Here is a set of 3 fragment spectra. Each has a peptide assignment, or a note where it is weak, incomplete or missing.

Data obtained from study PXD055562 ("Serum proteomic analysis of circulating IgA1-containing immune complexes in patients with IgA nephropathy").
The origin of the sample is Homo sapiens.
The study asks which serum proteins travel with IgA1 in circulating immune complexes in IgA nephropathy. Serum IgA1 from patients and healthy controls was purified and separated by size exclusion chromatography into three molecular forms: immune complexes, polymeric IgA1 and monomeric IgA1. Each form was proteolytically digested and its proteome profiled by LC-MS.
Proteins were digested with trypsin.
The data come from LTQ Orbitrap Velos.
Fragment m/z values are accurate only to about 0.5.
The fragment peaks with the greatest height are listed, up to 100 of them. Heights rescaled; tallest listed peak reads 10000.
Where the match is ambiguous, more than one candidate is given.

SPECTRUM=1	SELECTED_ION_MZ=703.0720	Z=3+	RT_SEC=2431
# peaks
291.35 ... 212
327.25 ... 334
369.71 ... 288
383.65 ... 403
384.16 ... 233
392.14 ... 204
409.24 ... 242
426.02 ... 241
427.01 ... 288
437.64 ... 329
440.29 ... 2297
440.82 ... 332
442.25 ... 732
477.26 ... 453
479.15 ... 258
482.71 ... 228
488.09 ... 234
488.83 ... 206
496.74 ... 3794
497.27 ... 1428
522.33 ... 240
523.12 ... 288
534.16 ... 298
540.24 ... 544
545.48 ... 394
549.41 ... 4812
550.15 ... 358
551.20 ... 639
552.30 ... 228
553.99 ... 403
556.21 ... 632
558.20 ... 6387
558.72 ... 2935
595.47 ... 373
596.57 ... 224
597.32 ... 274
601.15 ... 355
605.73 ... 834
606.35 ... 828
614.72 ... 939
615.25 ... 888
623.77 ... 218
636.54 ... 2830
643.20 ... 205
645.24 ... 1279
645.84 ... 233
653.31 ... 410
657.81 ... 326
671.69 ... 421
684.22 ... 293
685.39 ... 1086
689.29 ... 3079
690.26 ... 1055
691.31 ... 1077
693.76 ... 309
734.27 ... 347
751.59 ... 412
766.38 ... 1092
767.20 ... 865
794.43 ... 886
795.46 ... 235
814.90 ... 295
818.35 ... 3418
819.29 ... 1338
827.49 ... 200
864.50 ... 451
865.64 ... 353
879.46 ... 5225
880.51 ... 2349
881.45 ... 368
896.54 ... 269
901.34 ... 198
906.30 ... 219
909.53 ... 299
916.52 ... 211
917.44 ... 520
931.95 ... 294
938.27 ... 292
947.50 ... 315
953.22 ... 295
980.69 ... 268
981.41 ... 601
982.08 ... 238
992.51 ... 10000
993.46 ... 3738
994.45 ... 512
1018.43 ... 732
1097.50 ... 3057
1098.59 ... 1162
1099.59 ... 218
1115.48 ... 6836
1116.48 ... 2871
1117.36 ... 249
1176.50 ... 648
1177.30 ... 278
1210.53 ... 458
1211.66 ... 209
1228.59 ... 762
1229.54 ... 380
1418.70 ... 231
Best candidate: ALYRNM(ox)NLDSLLKLSVLK
Confidence: fairly confident
Elemental formula: C94H163N25O27S; Precursor neutral mass: 2106.194 Da
Peak annotations: b7++ at 440.29 | b8++ at 496.74 | y10++ at 558.20 | y11-NH3++ or y11-H2O++ at 606.35 | y11++ at 614.72 | b11-H2O++ at 645.24 | b13-NH3++ or b13-H2O++ at 766.38 | b7 at 879.46 | b8 at 992.51 | b8 iso1 at 993.46 | y10 at 1115.48 | y10 iso1 at 1116.48

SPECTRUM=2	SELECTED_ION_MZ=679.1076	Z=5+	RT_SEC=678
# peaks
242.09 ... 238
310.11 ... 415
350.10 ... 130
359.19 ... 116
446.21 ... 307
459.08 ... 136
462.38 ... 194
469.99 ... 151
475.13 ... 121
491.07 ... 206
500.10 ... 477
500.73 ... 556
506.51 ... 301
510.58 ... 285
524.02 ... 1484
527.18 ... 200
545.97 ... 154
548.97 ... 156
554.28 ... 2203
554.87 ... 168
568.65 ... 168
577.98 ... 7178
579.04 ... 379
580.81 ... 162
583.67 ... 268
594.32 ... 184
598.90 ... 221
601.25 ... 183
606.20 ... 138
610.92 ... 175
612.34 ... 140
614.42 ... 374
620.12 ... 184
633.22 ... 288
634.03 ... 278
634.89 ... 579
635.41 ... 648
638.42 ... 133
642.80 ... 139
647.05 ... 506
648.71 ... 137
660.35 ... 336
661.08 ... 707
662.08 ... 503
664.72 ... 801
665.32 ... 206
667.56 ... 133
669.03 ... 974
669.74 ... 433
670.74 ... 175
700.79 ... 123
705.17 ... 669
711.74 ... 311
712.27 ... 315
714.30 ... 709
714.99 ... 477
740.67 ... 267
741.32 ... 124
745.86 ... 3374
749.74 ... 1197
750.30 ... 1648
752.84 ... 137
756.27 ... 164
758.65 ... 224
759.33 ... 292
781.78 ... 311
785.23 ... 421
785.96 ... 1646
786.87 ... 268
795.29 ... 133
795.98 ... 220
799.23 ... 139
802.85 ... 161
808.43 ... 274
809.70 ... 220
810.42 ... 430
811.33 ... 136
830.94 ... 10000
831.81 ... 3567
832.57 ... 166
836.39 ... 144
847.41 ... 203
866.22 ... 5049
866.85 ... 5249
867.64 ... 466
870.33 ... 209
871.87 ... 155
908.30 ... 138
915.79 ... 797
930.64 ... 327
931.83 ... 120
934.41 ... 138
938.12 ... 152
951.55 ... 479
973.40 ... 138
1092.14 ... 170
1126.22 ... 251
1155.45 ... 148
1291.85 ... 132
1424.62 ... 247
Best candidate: DSPEPGAGLGIGDM(ox)AFEGDM(ox)GAAGGDGELGSPLRR
Confidence: tentative
Precursor neutral mass: 3390.502 Da
Peak annotations: y18+++ at 577.98 | b17++ at 830.94 | y18++ at 866.85

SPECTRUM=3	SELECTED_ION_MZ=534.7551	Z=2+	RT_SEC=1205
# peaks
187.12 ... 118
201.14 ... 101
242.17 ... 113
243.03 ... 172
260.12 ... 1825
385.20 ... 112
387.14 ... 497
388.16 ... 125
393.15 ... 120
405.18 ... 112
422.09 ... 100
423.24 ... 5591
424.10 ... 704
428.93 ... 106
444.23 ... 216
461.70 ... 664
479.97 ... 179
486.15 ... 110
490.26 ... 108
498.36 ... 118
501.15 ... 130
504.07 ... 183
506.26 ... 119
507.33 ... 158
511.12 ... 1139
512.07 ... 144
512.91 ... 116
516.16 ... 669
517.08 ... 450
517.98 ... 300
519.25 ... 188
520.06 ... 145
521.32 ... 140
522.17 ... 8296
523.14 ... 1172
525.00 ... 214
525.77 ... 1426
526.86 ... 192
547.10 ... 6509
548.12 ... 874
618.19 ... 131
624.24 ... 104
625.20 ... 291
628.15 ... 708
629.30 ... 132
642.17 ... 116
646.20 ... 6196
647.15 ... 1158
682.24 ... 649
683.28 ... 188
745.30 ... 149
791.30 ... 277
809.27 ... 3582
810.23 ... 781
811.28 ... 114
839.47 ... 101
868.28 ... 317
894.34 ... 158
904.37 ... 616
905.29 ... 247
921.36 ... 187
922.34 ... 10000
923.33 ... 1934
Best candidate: QMYEEQIK
Confidence: fairly confident
Elemental formula: C46H73N11O16S; Protein's organism: Homo sapiens; Precursor neutral mass: 1067.496 Da
Peak annotations: y2 or b2 at 260.12 | b3 at 423.24 | b3 iso1 at 424.10 | precursor-H2O++ at 525.77 | y5-H2O at 628.15 | y5 at 646.20 | y5 iso1 at 647.15 | y6 or b6 at 809.27 | b7-H2O at 904.37 | b7 at 922.34 | b7 iso1 at 923.33